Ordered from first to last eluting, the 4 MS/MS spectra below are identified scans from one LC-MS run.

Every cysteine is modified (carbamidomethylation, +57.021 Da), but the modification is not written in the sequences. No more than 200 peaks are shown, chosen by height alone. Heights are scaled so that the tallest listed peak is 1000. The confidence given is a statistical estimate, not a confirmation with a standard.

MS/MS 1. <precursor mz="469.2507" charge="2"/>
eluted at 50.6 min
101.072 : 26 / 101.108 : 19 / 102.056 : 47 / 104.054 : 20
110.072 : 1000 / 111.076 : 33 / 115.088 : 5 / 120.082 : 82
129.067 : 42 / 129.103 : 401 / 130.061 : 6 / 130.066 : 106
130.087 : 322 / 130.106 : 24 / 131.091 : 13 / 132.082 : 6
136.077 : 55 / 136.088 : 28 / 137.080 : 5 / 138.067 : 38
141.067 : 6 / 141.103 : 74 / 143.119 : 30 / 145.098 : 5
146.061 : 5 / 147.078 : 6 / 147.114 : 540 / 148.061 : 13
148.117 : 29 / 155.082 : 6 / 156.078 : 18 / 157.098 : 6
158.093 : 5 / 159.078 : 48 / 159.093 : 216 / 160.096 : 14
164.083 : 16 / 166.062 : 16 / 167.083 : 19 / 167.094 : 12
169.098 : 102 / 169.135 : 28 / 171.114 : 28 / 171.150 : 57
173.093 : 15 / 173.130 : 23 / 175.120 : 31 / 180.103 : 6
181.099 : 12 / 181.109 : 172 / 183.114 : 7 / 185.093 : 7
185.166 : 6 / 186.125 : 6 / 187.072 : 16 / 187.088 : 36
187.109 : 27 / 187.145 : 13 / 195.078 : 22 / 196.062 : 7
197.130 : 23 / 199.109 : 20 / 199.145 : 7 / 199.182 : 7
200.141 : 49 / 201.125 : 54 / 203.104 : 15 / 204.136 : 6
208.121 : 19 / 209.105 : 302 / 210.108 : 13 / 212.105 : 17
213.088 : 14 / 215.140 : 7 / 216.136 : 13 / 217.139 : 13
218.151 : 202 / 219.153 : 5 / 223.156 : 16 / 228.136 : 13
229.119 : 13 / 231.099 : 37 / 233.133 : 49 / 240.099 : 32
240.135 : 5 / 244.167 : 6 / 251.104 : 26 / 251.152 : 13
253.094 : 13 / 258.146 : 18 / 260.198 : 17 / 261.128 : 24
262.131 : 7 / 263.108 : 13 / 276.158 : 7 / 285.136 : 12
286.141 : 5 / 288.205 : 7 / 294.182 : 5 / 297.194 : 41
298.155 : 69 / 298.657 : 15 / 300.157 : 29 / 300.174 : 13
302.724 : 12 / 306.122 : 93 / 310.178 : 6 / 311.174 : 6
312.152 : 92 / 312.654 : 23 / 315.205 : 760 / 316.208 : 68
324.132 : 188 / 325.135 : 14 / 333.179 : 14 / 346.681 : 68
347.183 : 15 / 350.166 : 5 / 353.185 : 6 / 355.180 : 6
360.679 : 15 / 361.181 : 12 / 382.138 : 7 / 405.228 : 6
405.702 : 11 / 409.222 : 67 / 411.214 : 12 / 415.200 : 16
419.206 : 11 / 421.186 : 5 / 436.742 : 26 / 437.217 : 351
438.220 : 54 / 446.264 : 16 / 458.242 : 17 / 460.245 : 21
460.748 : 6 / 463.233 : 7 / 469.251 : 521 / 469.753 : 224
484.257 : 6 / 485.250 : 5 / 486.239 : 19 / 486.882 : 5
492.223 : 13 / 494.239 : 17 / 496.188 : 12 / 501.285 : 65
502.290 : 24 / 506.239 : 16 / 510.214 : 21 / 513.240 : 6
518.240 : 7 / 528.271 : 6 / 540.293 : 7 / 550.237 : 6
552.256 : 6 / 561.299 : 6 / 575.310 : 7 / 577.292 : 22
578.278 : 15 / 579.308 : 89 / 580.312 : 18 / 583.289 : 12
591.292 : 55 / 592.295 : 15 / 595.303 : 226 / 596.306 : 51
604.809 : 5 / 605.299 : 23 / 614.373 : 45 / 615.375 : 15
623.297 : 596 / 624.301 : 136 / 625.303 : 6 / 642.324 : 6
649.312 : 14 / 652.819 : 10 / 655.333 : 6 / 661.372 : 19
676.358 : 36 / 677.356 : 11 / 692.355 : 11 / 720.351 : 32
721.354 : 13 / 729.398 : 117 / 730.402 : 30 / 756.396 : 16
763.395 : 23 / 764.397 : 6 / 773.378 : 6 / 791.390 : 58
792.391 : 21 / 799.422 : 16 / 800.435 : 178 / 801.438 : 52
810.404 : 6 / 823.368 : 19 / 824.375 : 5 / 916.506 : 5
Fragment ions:
y1 +K	147.114
y2 +A	218.151
y3 +P	315.205
y4 +W	501.285
y5 +L	614.373
y6 +D	729.398
y7 +A	800.435
b2 +HA	209.105
b3 +D	324.132
b4 +L	437.217
b5 +W	623.297
b5^2	312.152
b6 +P	720.351
b6^2	360.679
b7 +A	791.390
y1-H2O	129.103
y1-NH3	130.087
y2-H2O	200.141
y2-NH3	201.125
y3-H2O	297.194
y4-NH3	484.257
b3-H2O	306.122
b4-H2O	419.206
b7-H2O	773.378
a2	181.109
a4	409.222
a5	595.303
a6	692.355
a7	763.395
precursor-H2O^2	460.245
precursor^2	469.251
internal PA-CO	141.103
internal AD-CO	159.078
internal PA	169.098
internal AD	187.072
internal DL	229.119
internal ADL	300.157
internal LW	300.174
internal WPA	355.180
internal DLW	415.200
internal ADLW	486.239
Imm-K	101.108
Imm-H	110.072
Imm-W	159.093
Imm-H isotope	111.076
y1-NH3 isotope	131.091
y1 isotope	148.117
Imm-W isotope	160.096
b2 isotope	210.108
y2 isotope	219.153
b5^2 isotope	312.654
y3 isotope	316.208
b3 isotope	325.135
b6^2 isotope	361.181
b4 isotope	438.220
precursor-H2O^2 isotope	460.748
precursor^2 isotope	469.753
y4 isotope	502.290
a5 isotope	596.306
y5 isotope	615.375
b5 isotope	624.301
b5 2nd isotope	625.303
b6 isotope	721.354
y6 isotope	730.402
a7 isotope	764.397
b7 isotope	792.391
y7 isotope	801.438
Sequence: HADLWPAK
Estimated confidence: almost certain
Residues the ladder does not order: none

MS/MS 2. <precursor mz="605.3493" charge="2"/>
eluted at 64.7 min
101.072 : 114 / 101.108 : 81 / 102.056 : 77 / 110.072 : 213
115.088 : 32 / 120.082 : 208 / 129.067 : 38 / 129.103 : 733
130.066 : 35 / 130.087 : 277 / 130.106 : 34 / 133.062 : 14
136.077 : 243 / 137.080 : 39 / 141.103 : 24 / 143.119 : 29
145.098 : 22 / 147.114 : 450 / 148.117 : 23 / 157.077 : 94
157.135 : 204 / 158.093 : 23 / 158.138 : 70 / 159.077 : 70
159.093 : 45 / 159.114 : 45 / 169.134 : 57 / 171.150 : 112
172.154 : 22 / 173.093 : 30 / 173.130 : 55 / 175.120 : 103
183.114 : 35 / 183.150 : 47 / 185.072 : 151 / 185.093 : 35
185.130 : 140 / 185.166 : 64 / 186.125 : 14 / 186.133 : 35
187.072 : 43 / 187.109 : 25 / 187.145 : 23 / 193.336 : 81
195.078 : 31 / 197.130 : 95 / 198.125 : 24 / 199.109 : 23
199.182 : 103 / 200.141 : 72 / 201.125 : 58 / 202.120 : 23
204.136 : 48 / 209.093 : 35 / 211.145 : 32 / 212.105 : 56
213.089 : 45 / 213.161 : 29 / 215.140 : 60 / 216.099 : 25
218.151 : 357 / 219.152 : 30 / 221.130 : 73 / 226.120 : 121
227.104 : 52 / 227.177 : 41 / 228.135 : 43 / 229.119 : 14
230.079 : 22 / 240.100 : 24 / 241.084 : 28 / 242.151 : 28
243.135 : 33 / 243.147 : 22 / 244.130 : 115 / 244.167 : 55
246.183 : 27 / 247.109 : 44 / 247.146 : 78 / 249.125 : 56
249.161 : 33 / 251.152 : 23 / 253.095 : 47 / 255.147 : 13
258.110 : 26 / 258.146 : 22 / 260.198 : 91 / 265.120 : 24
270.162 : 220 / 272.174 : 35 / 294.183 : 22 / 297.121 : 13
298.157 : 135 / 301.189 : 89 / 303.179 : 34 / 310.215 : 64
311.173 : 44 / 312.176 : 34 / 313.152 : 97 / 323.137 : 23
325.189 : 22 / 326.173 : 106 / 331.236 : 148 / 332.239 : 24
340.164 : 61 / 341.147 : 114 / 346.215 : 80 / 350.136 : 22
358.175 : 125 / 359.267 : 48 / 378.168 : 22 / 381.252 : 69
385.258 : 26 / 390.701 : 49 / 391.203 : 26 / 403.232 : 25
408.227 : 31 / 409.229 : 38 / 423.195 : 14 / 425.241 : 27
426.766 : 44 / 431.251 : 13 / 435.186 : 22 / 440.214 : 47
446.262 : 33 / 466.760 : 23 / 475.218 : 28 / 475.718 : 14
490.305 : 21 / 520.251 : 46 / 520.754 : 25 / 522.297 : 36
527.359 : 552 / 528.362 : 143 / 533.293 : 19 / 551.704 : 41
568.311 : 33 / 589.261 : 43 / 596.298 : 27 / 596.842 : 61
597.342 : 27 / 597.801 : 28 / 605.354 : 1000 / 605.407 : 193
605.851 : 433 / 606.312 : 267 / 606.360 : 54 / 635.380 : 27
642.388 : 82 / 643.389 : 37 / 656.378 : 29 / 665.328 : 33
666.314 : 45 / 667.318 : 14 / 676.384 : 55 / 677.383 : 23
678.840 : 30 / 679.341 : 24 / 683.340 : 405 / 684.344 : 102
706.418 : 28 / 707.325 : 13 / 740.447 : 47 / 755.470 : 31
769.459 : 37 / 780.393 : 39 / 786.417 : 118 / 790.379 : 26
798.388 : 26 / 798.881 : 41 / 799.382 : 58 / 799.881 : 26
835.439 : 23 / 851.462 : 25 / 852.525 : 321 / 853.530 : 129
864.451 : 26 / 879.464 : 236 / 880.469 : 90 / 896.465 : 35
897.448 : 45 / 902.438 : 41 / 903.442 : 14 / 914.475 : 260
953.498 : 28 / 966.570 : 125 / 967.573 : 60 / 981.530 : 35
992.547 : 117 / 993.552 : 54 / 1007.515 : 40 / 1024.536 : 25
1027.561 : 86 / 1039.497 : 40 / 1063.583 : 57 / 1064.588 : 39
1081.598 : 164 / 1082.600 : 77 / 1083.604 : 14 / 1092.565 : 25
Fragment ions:
y1 +K	147.114
y2 +A	218.151
y3 +L	331.236
y5 +PV	527.359
y6 +D	642.388
y7 +L	755.470
y8 +P	852.525
y8^2	426.766
y9 +N	966.570
y10 +D	1081.598
b2 +KD	244.130
b3 +N	358.175
b5 +PL	568.311
b6 +D	683.340
b7 +P	780.393
b7^2	390.701
b8 +V	879.464
b9 +L	992.547
b10 +A	1063.583
y1-H2O	129.103
y1-NH3	130.087
y2-H2O	200.141
y2-NH3	201.125
b2-H2O	226.120
b2-NH3	227.104
b3-H2O	340.164
b3-NH3	341.147
b6-H2O	665.328
b6-NH3	666.314
a1	101.108
a8	851.462
precursor-NH3^2	596.842
internal LA-CO	157.135
internal PV-CO	169.134
internal PL-CO	183.150
internal DP-CO	185.093
internal LA	185.130
internal VL-CO	185.166
internal PV	197.130
internal PL	211.145
internal NP	212.105
internal DP	213.089
internal VL	213.161
internal LD	229.119
internal DN	230.079
internal PVL	310.215
internal NPL	325.189
internal PLD	326.173
internal PVLA	381.252
internal LDPV	425.241
internal DNPL	440.214
internal PLDPV	522.297
internal PLDPVL	635.380
y1-H2O isotope	130.106
y1 isotope	148.117
internal LA isotope	186.133
y2 isotope	219.152
y3 isotope	332.239
b7^2 isotope	391.203
y5 isotope	528.362
precursor-NH3^2 isotope	597.342
y6 isotope	643.389
b6-NH3 isotope	667.318
b6 isotope	684.344
y8 isotope	853.530
b8 isotope	880.469
y9 isotope	967.573
b9 isotope	993.552
b10 isotope	1064.588
y10 isotope	1082.600
y10 2nd isotope	1083.604
Sequence: KDNPLDPVLAK
Estimated confidence: almost certain
Residues the ladder does not order: none

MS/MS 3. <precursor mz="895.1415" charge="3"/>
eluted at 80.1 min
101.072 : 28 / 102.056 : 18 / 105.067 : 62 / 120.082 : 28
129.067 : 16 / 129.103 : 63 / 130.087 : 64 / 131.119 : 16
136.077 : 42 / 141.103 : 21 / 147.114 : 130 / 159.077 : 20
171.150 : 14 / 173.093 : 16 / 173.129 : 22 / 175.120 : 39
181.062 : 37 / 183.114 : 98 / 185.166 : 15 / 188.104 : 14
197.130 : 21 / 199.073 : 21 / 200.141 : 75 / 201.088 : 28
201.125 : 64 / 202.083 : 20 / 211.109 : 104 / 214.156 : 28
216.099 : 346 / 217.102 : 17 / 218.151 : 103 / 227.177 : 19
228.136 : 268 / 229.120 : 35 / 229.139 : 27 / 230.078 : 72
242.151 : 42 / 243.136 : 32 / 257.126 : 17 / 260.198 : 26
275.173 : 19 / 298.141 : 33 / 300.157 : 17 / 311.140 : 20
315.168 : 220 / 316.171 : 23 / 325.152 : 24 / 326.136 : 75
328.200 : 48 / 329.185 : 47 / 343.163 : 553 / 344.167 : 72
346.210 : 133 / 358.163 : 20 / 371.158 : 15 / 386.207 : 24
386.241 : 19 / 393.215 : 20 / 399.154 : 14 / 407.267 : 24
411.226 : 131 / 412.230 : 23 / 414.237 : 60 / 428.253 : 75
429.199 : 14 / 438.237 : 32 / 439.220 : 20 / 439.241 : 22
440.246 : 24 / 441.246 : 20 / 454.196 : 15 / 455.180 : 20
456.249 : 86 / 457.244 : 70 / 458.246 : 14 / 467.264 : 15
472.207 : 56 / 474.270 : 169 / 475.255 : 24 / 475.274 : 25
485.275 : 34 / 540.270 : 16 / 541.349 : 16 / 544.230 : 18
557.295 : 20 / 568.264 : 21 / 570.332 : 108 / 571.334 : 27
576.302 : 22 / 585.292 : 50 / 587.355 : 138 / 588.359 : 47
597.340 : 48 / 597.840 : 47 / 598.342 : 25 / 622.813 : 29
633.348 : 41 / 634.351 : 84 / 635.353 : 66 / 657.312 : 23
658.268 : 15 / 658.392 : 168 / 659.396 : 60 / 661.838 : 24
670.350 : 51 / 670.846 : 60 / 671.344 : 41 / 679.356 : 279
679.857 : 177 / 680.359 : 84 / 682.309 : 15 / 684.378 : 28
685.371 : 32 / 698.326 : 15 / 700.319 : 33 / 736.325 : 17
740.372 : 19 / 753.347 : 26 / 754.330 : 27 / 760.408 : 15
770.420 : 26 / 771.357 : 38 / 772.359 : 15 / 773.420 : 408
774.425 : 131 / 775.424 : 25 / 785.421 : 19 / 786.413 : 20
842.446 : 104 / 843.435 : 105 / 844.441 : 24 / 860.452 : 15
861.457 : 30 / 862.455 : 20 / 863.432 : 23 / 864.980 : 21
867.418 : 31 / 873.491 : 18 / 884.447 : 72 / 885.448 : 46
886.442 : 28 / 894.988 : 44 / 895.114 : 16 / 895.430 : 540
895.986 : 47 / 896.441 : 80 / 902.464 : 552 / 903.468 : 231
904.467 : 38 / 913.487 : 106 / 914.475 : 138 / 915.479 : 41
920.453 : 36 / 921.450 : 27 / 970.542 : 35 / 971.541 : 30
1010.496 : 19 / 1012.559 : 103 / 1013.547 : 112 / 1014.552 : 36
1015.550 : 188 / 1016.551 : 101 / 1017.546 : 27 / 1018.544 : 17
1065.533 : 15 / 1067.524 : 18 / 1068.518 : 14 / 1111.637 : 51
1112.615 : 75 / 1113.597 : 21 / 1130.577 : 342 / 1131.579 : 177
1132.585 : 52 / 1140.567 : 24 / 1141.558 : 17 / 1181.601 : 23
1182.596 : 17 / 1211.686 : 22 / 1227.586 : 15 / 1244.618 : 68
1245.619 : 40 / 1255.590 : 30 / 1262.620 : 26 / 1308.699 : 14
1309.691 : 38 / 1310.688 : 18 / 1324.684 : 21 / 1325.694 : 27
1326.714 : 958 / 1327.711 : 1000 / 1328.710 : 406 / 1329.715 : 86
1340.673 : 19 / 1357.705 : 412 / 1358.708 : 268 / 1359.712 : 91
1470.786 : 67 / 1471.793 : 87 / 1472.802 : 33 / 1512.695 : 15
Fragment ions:
y1 +K	147.114
y2 +A	218.151
y3 +Q	346.210
y4 +Q	474.270
y5 +L	587.355
y6 +A	658.392
y7 +D	773.420
y8 +E	902.464
y9 +L	1015.550
y10 +D	1130.577
y11 +N	1244.618
y11^2	622.813
y12 +L	1357.705
y12^2	679.356
b7	770.420
b12	1326.714
y1-H2O	129.103
y1-NH3	130.087
y2-H2O	200.141
y2-NH3	201.125
y3-H2O	328.200
y3-NH3	329.185
y4-NH3	457.244
y5-NH3	570.332
y8-H2O	884.447
y11-NH3	1227.586
y12-NH3	1340.673
y12-H2O^2	670.350
y12-NH3^2	670.846
b11-NH3	1181.601
b12-H2O	1308.699
b12-NH3	1309.691
internal ND-CO	202.083
internal LQ-CO	214.156
internal LN	228.136
internal DL	229.120
internal ND	230.078
internal LQ	242.151
internal LE	243.136
internal QQ	257.126
internal N[Deamidated]AL	300.157
internal KDA	315.168
internal LND	343.163
internal DLE	358.163
internal N[Deamidated]ALK	428.253
internal EN[Deamidated]AL	429.199
internal ALQQ	441.246
internal LNDL	456.249
internal NDLE	472.207
Imm-Q	101.072
Imm-E	102.056
internal LN isotope	229.139
internal KDA isotope	316.171
internal LND isotope	344.167
y4-NH3 isotope	458.246
y4 isotope	475.274
y5-NH3 isotope	571.334
y5 isotope	588.359
y6 isotope	659.396
y12-NH3^2 isotope	671.344
y12^2 isotope	679.857
y12^2 2nd isotope	680.359
y7 isotope	774.425
y7 2nd isotope	775.424
y8-H2O isotope	885.448
y8 isotope	903.468
y8 2nd isotope	904.467
y9 isotope	1016.551
y9 2nd isotope	1017.546
y9 3rd isotope	1018.544
y10 isotope	1131.579
y10 2nd isotope	1132.585
b11-NH3 isotope	1182.596
y11 isotope	1245.619
b12-NH3 isotope	1310.688
b12 isotope	1327.711
b12 2nd isotope	1328.710
b12 3rd isotope	1329.715
y12 isotope	1358.708
y12 2nd isotope	1359.712
Sequence: RGEN[Deamidated]ALKDAKNKLNDLEDALQQAK
Estimated confidence: highly likely
Residues the ladder does not order: R1-K7, D8-K12

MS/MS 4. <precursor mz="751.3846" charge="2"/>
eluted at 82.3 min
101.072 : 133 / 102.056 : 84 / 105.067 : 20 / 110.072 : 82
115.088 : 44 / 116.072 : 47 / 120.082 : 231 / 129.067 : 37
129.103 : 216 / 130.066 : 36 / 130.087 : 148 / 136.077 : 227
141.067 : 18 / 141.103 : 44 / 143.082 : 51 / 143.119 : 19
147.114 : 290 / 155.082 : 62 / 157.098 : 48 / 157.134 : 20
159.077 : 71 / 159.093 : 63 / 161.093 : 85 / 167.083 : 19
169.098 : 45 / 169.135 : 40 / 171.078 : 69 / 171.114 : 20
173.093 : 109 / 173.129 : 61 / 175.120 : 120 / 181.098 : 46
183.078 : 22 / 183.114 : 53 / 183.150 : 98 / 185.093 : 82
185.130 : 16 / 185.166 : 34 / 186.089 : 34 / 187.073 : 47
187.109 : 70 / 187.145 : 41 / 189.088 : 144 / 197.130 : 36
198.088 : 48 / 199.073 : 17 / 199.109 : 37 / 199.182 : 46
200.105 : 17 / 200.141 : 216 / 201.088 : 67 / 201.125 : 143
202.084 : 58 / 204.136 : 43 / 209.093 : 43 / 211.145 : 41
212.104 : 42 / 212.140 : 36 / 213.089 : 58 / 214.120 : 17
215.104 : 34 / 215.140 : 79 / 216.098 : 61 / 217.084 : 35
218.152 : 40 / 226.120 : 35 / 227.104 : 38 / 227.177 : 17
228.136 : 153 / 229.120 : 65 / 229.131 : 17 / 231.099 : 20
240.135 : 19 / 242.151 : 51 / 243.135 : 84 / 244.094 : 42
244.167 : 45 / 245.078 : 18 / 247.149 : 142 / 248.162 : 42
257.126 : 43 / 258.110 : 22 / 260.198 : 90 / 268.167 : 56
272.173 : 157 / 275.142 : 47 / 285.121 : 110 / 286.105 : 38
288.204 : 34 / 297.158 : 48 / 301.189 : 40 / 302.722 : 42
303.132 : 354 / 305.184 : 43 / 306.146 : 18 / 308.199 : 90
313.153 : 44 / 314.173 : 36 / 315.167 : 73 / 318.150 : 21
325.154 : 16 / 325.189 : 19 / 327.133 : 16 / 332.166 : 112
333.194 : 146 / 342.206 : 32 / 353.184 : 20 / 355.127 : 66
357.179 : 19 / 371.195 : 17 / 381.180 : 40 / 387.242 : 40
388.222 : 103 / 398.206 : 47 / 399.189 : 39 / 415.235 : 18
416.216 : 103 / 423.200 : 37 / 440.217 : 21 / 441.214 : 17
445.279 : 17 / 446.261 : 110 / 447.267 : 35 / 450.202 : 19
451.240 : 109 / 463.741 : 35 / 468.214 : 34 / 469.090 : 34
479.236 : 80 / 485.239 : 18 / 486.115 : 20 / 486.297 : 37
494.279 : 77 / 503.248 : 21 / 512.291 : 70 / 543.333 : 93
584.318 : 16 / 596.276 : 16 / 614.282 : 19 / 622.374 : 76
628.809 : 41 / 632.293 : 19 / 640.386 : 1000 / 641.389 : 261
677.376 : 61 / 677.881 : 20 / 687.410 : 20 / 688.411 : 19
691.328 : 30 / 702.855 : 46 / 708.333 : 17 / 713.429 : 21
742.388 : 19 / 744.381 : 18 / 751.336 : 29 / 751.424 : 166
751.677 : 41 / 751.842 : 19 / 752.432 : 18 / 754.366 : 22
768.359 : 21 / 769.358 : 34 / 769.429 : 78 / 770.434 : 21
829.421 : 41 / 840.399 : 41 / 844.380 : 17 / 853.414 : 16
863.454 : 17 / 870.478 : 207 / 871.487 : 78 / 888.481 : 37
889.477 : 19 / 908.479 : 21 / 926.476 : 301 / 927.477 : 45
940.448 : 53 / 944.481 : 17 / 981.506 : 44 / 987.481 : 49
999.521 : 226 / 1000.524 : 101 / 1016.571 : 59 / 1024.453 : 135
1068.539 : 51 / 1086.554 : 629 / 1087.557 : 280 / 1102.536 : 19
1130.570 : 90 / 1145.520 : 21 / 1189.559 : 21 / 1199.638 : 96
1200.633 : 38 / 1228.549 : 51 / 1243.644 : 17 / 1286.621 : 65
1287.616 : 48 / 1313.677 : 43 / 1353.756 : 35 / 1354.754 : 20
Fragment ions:
y1 +K	147.114
y2 +W	333.194
y4 +PL	543.333
y5 +P	640.386
y6 +E	769.429
y7 +T	870.478
y8 +E	999.521
y9 +S	1086.554
y10 +L	1199.638
y11 +N	1313.677
b2 +TS	189.088
b3 +N	303.132
b4 +L	416.216
b5 +S	503.248
b6 +E	632.293
y1-H2O	129.103
y1-NH3	130.087
y8-H2O	981.506
y9-H2O	1068.539
b2-H2O	171.078
b3-H2O	285.121
b3-NH3	286.105
b4-H2O	398.206
b4-NH3	399.189
b5-H2O	485.239
b6-H2O	614.282
b8-H2O	844.380
a2	161.093
a4	388.222
internal SNL-H2O	297.158
internal PPL	308.199
internal SNL	315.167
internal PPLW	494.279
Imm-E	102.056
Imm-W	159.093
y5 isotope	641.389
y6 isotope	770.434
y7 isotope	871.487
y8 isotope	1000.524
y9 isotope	1087.557
y10 isotope	1200.633
Sequence: TSNLSETEPPLWK
Estimated confidence: almost certain
Residues the ladder does not order: T1-S2, P10-L11

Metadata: Sample: Homo sapiens. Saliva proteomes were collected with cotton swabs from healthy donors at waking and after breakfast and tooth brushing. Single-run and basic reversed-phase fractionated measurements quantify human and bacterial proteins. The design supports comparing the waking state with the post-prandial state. Recorded for this sample: material: saliva; clinical group: healthy; fraction: 3. Fragmentation by HCD.